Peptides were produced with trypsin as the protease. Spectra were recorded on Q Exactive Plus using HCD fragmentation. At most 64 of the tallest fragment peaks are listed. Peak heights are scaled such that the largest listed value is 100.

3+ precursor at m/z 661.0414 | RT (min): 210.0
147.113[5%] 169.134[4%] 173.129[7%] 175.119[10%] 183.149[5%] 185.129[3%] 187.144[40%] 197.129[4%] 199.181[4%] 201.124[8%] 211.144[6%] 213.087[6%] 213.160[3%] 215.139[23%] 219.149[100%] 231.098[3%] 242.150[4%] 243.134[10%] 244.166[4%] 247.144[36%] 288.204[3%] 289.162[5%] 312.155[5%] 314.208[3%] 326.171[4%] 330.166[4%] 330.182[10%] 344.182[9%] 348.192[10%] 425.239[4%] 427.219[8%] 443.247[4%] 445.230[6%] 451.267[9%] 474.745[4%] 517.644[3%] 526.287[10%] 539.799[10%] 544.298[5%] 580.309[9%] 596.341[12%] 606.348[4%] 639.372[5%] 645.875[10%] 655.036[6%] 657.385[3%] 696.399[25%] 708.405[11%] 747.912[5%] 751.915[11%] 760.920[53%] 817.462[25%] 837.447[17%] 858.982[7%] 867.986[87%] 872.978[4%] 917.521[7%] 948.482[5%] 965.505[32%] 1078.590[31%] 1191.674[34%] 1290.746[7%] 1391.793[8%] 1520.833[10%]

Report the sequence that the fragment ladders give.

The uncharged mass of the precursor at m/z 661.0414 (3+) is 1980.102 Da.

From the C-terminus, the y series, with water plus one proton (19.018) as its origin:
y1 175.119: +156.101 = R
y2 288.204: +113.085 = L/I
y3 451.267: +163.063 = Y
y4 580.309: +129.042 = E
y5 708.405: +128.096 = K
y6 837.447: +129.042 = E
y7 965.505: +128.058 = Q
y8 1078.590: +113.085 = L/I
y9 1191.674: +113.084 = L/I
y10 1290.746: +99.072 = V
y11 1391.793: +101.047 = T
y12 1520.833: +129.040 = E
Whole peptide (MH+) minus the last y ion: 460.28 = a stretch that the mass alone does not identify

From the N-terminus, the b series, with one proton (1.007) as its origin:
b2 247.144: +246.137 = a gap that could be F + V
b3 348.192: +101.048 = T

Joining the ladders at b 348.192 and y 1520.833: 113.09 = L/I

These singly charged ions give only part of the sequence: (246.137 Da)TLETVLLQEKEYLR. L = Leu or Ile.

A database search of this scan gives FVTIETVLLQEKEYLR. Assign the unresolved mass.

The gap of 246.137 is FV, calculated 246.137.
Its calculated mass is 1980.093 Da, and the precursor gives 1980.102.

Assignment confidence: firm
Fragment assignments:
* 173.129 = VT-CO internal
* 175.119 = y1
* 187.144 = TI-CO internal
* 197.129 = TI-H2O internal
* 201.124 = VT internal
* 213.087 = ET-H2O internal
* 213.160 = VL internal
* 215.139 = TI internal
* 219.149 = a2
* 231.098 = ET internal
* 242.150 = LQ internal
* 243.134 = IE internal
* 247.144 = b2
* 288.204 = y2
* 312.155 = ETV-H2O internal
* 314.208 = VTI internal
* 326.171 = TIE-H2O internal
* 330.166 = ETV internal
* 330.182 = b3-H2O
* 344.182 = TIE internal
* 348.192 = b3
* 445.230 = TIET internal
* 451.267 = y3
* 474.745 = y7-NH3²⁺
* 539.799 = y8²⁺
* 580.309 = y4
* 596.341 = y9²⁺
* 645.875 = y10²⁺
* 655.036 = parent-H2O³⁺
* 696.399 = y11²⁺
* 708.405 = y5
* 751.915 = y12-H2O²⁺
* 760.920 = y12²⁺
* 817.462 = y13²⁺
* 837.447 = y6
* 858.982 = y14-H2O²⁺
* 867.986 = y14²⁺
* 917.521 = y15²⁺
* 948.482 = y7-NH3
* 965.505 = y7
* 1078.590 = y8
* 1191.674 = y9
* 1290.746 = y10
* 1391.793 = y11
* 1520.833 = y12